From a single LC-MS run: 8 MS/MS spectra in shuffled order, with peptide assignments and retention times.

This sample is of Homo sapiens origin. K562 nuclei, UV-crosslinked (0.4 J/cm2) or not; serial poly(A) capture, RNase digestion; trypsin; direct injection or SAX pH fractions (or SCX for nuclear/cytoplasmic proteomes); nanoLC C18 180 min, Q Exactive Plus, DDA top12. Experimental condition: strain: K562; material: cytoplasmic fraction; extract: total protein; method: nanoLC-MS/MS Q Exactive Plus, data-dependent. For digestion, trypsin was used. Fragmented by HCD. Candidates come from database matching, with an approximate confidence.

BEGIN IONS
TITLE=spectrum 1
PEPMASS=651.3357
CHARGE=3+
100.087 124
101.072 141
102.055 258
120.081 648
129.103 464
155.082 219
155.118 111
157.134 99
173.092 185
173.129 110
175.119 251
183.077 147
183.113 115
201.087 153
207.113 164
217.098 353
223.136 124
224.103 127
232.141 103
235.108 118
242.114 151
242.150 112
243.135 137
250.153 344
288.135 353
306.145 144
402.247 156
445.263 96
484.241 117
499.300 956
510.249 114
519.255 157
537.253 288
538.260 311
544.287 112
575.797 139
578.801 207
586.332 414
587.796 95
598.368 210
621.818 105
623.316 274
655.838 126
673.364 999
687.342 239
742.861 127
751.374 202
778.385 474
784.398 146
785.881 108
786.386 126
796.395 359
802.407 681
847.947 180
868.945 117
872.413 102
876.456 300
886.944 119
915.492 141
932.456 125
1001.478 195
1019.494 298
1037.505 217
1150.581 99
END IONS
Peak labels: 175.119 = y1 +R; 232.141 = y2 +G; 402.247 = y4 +GL; 499.300 = y5 +P; 250.153 = y5 2+; 586.332 = y6 +S; 673.364 = y7 +S; 802.407 = y8 +E; 915.492 = y9 +L; 578.801 = y12 2+ +PGS; 847.947 = y17 2+; 876.456 = y18 2+ +G; 201.087 = b2 +EA; 796.395 = b8; 1037.505 = b11 +PGS; 519.255 = b11 2+; 1150.581 = b12 +L; 575.797 = b12 2+; 784.398 = y8-H2O; 183.077 = b2-H2O; 778.385 = b8-H2O; 932.456 = b10-H2O; 1019.494 = b11-H2O; 510.249 = b11-H2O 2+; 102.055 = a1; 173.092 = a2; 155.082 = GP internal; 224.103 = PGS-H2O internal; 242.114 = PGS internal; 243.135 = LE internal; 484.241 = PGSLE internal
Top candidate: EAGPGRVEPGSLESSPGLGR
Probability: 99%
Retention time: 54.0 min

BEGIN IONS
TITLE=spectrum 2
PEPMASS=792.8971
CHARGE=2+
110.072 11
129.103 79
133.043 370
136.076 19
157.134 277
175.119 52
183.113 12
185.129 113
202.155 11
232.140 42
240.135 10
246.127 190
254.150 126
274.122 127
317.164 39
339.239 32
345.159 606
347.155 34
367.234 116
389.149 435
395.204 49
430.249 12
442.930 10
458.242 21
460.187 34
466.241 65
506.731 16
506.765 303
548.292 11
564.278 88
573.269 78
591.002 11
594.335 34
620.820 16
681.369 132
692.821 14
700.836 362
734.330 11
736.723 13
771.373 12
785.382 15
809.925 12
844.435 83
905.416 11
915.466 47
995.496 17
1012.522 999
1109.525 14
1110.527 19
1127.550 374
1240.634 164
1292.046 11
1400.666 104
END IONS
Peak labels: 175.119 = y1 +R; 232.140 = y2 +G; 395.204 = y3 +Y; 466.241 = y4 +A; 594.335 = y5 +K; 681.369 = y6 +S; 844.435 = y7 +Y; 915.466 = y8 +A; 1012.522 = y9 +P; 506.765 = y9 2+; 1127.550 = y10 +D; 564.278 = y10 2+; 1240.634 = y11 +I; 620.820 = y11 2+; 1400.666 = y12 +C(+57.02); 700.836 = y12 2+; 185.129 = b2 +AI; 345.159 = b3 +C(+57.02); 458.242 = b4 +I; 573.269 = b5 +D; 995.496 = y9-NH3; 1110.527 = y10-NH3; 157.134 = a2; 317.164 = a3; 430.249 = a4; 246.127 = IC(+57.02)-CO internal; 274.122 = IC(+57.02) internal; 389.149 = C(+57.02)ID internal; 133.043 = C(cam) immonium; 136.076 = Y immonium
Top candidate: AIC(+57.02)IDPAYSKAYGR
Probability: 99%
Retention time: 61.9 min

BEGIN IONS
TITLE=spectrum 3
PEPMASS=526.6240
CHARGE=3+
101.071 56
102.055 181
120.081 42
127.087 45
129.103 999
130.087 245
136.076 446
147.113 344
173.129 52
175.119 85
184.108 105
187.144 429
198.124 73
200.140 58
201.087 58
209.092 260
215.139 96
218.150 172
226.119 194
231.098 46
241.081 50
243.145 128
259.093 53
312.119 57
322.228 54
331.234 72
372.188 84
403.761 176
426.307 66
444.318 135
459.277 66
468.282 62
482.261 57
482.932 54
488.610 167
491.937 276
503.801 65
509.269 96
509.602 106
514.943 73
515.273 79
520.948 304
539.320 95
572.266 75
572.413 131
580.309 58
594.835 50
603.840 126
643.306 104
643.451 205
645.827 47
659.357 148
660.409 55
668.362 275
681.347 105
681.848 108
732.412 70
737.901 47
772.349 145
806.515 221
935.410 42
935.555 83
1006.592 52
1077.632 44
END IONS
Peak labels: 147.113 = y1 +K; 218.150 = y2 +A; 331.234 = y3 +L; 444.318 = y4 +L; 572.413 = y5 +K; 643.451 = y6 +A; 322.228 = y6 2+; 806.515 = y7 +Y; 403.761 = y7 2+; 935.555 = y8 +E; 468.282 = y8 2+; 1006.592 = y9 +A; 503.801 = y9 2+; 1077.632 = y10 +A; 539.320 = y10 2+; 603.840 = y11 2+ +E; 668.362 = y12 2+ +E; 732.412 = y13 2+ +K; 488.610 = y13 3+; 243.145 = b2 +NK; 372.188 = b3 +E; 572.266 = b5 +EA; 643.306 = b6 +A; 772.349 = b7 +E; 935.410 = b8 +Y; 129.103 = y1-H2O; 130.087 = y1-NH3; 200.140 = y2-H2O; 426.307 = y4-H2O; 459.277 = y8-H2O 2+; 594.835 = y11-H2O 2+; 659.357 = y12-H2O 2+; 226.119 = b2-NH3; 520.948 = precursor-NH3 3+; 201.087 = EA internal; 231.098 = EE-CO internal; 241.081 = EE-H2O internal; 259.093 = EE internal; 102.055 = E immonium; 136.076 = Y immonium
Top candidate: NKEEAAEYAKLLAK
Probability: 99%
Retention time: 54.0 min

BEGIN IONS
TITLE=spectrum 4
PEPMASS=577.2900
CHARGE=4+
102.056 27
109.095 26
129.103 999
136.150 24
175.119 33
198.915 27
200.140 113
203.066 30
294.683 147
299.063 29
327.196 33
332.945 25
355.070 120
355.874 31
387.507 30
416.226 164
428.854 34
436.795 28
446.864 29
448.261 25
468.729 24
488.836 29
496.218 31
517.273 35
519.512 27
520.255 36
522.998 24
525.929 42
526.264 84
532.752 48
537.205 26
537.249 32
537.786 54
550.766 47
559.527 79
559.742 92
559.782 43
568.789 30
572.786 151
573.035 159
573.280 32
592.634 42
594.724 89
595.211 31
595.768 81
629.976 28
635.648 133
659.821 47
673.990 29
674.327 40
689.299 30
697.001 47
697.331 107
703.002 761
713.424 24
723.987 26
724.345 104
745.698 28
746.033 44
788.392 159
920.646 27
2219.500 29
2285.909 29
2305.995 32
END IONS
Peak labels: 175.119 = y1 +R; 294.683 = y4 2+ +EKR; 416.226 = y6 2+ +QD; 537.786 = y8 2+ +KD; 659.821 = y10 2+ +ED; 724.345 = y11 2+ +E; 788.392 = y12 2+ +K; 525.929 = y12 3+; 592.634 = y14 3+ +SI; 635.648 = y15 3+ +E; 673.990 = y16 3+ +D; 703.002 = y17 3+ +S; 745.698 = y18 3+ +K; 559.527 = y18 4+; 200.140 = b2 +AK; 572.786 = precursor-H2O 4+; 573.035 = precursor-NH3 4+; 203.066 = SD internal; 102.056 = E immonium; 559.782 = y18 4+ M+1; 674.327 = y16 3+ M+1; 746.033 = y18 3+ M+1
Top candidate: AKSDESIKEEDKDQDEKRR
Probability: 90%
Retention time: 17.1 min

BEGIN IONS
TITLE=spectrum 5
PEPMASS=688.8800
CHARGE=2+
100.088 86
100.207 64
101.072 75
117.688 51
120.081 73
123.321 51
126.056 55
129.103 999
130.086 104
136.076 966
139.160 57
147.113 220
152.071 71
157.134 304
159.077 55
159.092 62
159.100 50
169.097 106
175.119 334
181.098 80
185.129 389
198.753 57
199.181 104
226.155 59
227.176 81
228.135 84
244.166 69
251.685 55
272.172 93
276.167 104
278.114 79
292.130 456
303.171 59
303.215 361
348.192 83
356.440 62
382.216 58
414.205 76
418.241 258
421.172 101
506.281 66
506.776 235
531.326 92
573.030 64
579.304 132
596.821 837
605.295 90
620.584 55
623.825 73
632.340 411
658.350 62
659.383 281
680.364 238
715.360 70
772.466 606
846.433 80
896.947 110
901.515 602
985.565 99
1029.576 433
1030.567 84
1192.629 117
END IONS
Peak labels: 147.113 = y1 +K; 303.215 = y2 +R; 418.241 = y3 +D; 531.326 = y4 +I; 659.383 = y5 +Q; 772.466 = y6 +L; 901.515 = y7 +E; 1029.576 = y8 +Q; 1192.629 = y9 +Y; 596.821 = y9 2+; 632.340 = y10 2+ +A; 185.129 = b2 +LA; 348.192 = b3 +Y; 605.295 = b5 +QE; 846.433 = b7 +LQ; 129.103 = y1-H2O; 130.086 = y1-NH3; 506.281 = y8-H2O 2+; 506.776 = y8-NH3 2+; 623.825 = y10-NH3 2+; 157.134 = a2; 680.364 = precursor-NH3 2+; 292.130 = YQ internal; 421.172 = YQE internal; 101.072 = Q immonium; 136.076 = Y immonium
Top candidate: LAYQELQIDRK
Probability: 99%
Retention time: 56.1 min

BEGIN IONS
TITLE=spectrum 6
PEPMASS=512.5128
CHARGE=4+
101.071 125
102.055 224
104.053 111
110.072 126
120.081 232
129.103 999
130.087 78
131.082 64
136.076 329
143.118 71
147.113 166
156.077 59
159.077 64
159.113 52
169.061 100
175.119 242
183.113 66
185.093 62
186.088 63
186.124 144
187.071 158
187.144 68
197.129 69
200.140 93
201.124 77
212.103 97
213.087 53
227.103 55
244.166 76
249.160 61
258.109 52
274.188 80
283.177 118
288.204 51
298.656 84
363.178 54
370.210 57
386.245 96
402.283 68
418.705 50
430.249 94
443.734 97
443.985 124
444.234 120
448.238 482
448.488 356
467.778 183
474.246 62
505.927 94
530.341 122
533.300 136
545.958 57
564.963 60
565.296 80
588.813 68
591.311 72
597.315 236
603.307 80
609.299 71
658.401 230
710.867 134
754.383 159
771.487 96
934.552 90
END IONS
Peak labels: 175.119 = y1 +R; 274.188 = y2 +V; 402.283 = y3 +K; 530.341 = y4 +Q; 658.401 = y5 +Q; 771.487 = y6 +I; 386.245 = y6 2+; 934.552 = y7 +Y; 467.778 = y7 2+; 533.300 = y8 2+ +M; 710.867 = y11 2+ +PEE; 474.246 = y11 3+; 754.383 = y12 2+ +S; 545.958 = y13 3+ +K; 564.963 = y14 3+ +G; 597.315 = y15 3+ +P; 448.238 = y15 4+; 187.071 = b2 +EG; 258.109 = b3 +A; 588.813 = y9-H2O 2+; 169.061 = b2-H2O; 609.299 = b7-H2O; 102.055 = a1; 159.077 = a2; 283.177 = PGK internal; 370.210 = IQQ internal; 101.071 = Q immonium; 104.053 = M immonium; 136.076 = Y immonium; 448.488 = y15 4+ M+1; 565.296 = y14 3+ M+1
Top candidate: EGAPGKSPEEMYIQQKVR
Probability: 99%
Retention time: 41.5 min

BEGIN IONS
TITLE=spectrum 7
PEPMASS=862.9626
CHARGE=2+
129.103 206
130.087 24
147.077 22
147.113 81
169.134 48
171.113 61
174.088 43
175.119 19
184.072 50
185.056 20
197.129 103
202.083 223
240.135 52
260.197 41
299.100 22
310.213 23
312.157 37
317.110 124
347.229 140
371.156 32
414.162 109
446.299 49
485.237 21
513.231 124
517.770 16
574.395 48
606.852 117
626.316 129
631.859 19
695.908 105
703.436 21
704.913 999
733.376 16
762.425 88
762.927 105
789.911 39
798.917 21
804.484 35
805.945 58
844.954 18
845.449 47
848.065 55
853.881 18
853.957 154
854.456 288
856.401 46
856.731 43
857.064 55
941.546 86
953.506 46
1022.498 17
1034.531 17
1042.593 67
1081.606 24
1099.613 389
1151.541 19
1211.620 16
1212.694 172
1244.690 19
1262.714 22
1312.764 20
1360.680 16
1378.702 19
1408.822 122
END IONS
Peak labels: 147.113 = y1 +K; 260.197 = y2 +L; 347.229 = y3 +S; 446.299 = y4 +V; 574.395 = y5 +K; 703.436 = y6 +E; 804.484 = y7 +T; 941.546 = y8 +H; 1042.593 = y9 +T; 1099.613 = y10 +G; 1212.694 = y11 +I; 606.852 = y11 2+; 1408.822 = y13 +PV; 704.913 = y13 2+; 762.425 = y14 2+ +D; 805.945 = y15 2+ +S; 202.083 = b2 +NS; 317.110 = b3 +D; 414.162 = b4 +P; 513.231 = b5 +V; 626.316 = b6 +I; 1022.498 = b10; 1151.541 = b11 +E; 1378.702 = b13 +KV; 733.376 = b14 2+ +S; 789.911 = b15 2+ +L; 129.103 = y1-H2O; 130.087 = y1-NH3; 1081.606 = y10-H2O; 695.908 = y13-H2O 2+; 184.072 = b2-H2O; 185.056 = b2-NH3; 299.100 = b3-H2O; 1360.680 = b13-H2O; 174.088 = a2; 485.237 = a5; 853.957 = precursor-H2O 2+; 854.456 = precursor-NH3 2+; 169.134 = PV-CO internal; 171.113 = IG internal; 197.129 = PV internal; 310.213 = PVI internal; 312.157 = DPV internal; 762.927 = y14 2+ M+1
Top candidate: NSDPVIGTHTEKVSLK
Probability: 99%
Retention time: 37.4 min

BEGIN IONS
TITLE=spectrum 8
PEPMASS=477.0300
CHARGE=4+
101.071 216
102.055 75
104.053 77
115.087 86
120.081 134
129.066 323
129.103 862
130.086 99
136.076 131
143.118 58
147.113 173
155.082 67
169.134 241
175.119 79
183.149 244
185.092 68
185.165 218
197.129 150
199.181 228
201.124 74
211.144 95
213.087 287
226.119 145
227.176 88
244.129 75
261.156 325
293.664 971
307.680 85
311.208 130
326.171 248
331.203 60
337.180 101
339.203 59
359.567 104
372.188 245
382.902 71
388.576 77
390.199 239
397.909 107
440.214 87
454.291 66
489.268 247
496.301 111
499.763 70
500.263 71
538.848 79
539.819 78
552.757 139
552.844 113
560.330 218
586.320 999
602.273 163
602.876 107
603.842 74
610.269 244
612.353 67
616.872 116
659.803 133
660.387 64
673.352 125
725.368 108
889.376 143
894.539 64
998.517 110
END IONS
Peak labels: 147.113 = y1 +K; 261.156 = y2 +N; 390.199 = y3 +E; 489.268 = y4 +V; 586.320 = y5 +P; 293.664 = y5 2+; 673.352 = y6 +S; 337.180 = y6 2+; 998.517 = y9 +PDL; 499.763 = y9 2+; 129.066 = b2 +AG; 226.119 = b3 +P; 339.203 = b4 +I; 454.291 = b9 2+; 560.330 = b11 2+ +PD; 616.872 = b12 2+ +L; 660.387 = b13 2+ +S; 129.103 = y1-H2O; 130.086 = y1-NH3; 244.129 = y2-NH3; 372.188 = y3-H2O; 101.071 = a2; 311.208 = a4; 155.082 = GP internal; 169.134 = PV-CO internal; 183.149 = PI-CO internal; 185.092 = SP internal; 197.129 = PV internal; 201.124 = LS internal; 211.144 = PI internal; 213.087 = PD internal; 326.171 = LPD internal; 440.214 = PVEN internal; 102.055 = E immonium; 500.263 = y9 2+ M+1
Top candidate: AGPIKAQKLPDLSPVENK
Probability: 90%
Retention time: 62.8 min